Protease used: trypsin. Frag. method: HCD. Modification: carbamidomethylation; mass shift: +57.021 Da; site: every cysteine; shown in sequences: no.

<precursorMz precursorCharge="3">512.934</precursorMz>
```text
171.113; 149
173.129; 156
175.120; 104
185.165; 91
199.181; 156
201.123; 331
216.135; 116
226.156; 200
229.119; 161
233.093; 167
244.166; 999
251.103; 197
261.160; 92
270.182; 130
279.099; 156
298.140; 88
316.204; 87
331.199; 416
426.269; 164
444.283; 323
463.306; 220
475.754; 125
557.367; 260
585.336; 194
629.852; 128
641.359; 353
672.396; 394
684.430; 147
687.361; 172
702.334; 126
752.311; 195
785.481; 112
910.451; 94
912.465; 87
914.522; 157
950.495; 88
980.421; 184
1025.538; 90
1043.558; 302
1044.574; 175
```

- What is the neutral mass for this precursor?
  The m/z less the proton mass (1.00728), all multiplied by 3, is 1535.780 Da.

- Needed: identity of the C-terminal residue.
  Lysine, written K.

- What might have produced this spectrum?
  YDSKEELDILSPK - 99%

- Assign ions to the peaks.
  [(173.129, "internal-LS-CO"), (201.123, "internal-LS"), (216.135, "internal-SK"), (226.156, "y2-H2O"), (229.119, "internal-LD"), (244.166, "y2"), (251.103, "a2"), (270.182, "y5-H2O++"), (279.099, "b2"), (331.199, "y3"), (426.269, "y4-H2O"), (444.283, "y4"), (557.367, "y5"), (629.852, "y11++"), (672.396, "y6"), (687.361, "y12++"), (752.311, "b6"), (785.481, "y7"), (914.522, "y8"), (980.421, "b8"), (1043.558, "y9")]